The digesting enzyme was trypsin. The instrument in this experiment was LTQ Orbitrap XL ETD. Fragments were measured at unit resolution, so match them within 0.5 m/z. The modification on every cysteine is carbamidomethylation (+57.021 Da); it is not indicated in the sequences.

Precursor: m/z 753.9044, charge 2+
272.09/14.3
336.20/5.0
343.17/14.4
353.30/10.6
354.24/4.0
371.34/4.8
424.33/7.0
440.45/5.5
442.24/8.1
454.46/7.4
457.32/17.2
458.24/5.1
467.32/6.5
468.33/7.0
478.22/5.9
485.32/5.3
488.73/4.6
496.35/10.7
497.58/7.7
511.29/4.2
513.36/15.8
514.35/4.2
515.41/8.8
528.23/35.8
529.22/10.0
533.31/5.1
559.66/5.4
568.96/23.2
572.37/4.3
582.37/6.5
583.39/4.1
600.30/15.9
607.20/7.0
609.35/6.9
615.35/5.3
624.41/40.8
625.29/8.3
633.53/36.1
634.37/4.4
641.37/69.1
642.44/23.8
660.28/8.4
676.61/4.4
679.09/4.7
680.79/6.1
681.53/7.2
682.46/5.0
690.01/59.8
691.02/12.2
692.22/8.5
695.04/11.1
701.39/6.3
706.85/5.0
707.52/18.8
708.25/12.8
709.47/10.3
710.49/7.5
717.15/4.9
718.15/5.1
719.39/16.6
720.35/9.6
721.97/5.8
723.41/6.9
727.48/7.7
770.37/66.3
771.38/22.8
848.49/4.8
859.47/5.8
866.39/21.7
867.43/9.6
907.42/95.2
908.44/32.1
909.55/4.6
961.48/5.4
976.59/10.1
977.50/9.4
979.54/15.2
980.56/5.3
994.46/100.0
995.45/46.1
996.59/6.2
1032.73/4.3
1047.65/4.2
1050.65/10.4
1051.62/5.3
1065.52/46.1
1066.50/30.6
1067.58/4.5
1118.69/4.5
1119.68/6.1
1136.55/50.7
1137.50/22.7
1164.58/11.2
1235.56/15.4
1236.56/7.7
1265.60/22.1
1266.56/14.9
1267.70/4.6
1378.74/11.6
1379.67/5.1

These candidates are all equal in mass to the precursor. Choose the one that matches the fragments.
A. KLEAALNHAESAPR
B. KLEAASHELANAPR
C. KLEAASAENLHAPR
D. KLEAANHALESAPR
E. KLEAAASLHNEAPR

The answer is B, KLEAASHELANAPR.

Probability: 99%
Ion assignments:
| m/z | ion |
|---|---|
| 994.46 | y9 |
| 907.42 | y8 |
| 641.37 | y6 |
| 770.37 | y7 |
| 690.01 | y13(2+) |
| 1136.55 | y11 |
| 995.45 | y9 isotope |
| 1065.52 | y10 |
| 624.41 | y12-H2O(2+) or y6-NH3 |
| 633.53 | y12(2+) |
| 528.23 | y5 |
| 908.44 | y8 isotope |
| 1066.50 | y10 isotope |
| 642.44 | y6 isotope |
| 568.96 | y11(2+) |
| 771.38 | y7 isotope |
| 1137.50 | y11 isotope |
| 1265.60 | y12 |
| 866.39 | b8 |
| 457.32 | y4 |
| 719.39 | b7-H2O |
| 600.30 | b6 |
| 513.36 | b5 |
| 1235.56 | b12 |
| 979.54 | b9 |
| 1266.56 | y12 isotope |
| 343.17 | y3 or a3 |
| 272.09 | y2 |
| 1378.74 | y13 |
| 1164.58 | b11 |
| 496.35 | b5-NH3 |
| 353.30 | b3-H2O |
| 1050.65 | b10 |
| 529.22 | y5 isotope |
| 867.43 | b8 isotope |
| 442.24 | b4 |
| 1236.56 | b12 isotope |
| 424.33 | b4-H2O |
| 582.37 | b6-H2O |
| 961.48 | b9-H2O |
| 980.56 | b9 isotope |
| 485.32 | a5 |
| 1051.62 | b10 isotope |
| 1379.67 | y13 isotope |
| 458.24 | y4 isotope |
| 533.31 | y10(2+) |
| 371.34 | b3 |
| 572.37 | a6 |
| 511.29 | y5-NH3 |
| 514.35 | b5 isotope |